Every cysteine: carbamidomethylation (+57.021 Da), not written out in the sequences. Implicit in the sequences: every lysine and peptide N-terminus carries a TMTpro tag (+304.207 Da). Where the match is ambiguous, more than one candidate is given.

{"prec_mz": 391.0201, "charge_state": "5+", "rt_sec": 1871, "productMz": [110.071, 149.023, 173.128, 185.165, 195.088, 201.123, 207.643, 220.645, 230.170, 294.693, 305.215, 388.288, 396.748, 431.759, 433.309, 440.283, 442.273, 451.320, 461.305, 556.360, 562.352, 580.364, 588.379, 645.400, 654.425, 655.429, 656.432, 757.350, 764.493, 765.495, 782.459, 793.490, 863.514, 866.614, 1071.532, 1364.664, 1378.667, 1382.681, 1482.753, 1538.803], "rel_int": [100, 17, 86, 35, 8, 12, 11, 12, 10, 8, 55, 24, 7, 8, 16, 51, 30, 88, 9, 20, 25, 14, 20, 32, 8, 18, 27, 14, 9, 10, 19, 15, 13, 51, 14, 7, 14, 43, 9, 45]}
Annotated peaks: 451.320 y1+, 588.379 y2+, 294.693 y2++, 645.400 y3+, 782.459 y4+, 1071.532 y6+, 433.309 y1-H2O+, 1482.753 b10-H2O+, 110.071 Imm-H, 305.215 whole tag
ID: LVTVYCEHGHK (99%)
Modified residues: only the fixed ones
Elemental formula: C75[13C]14H141N19[15N]4O23S
Theoretical neutral mass: 1950.0642 Da
Error: -0.1 ppm
Bonds covered: 5 of 10
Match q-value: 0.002
Precursor neutral mass: 1950.064 Da
Residues whose order the peaks leave open: L1-Y5, C6-E7

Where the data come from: The sample originates from Rattus norvegicus. Sample conditions: material: hippocampus; time: young adult (8 weeks old at start); tmt mix: ethanol gavage and water gavage rats; fraction: 12. Protein cleavage by trypsin. MS used: Q Exactive HF.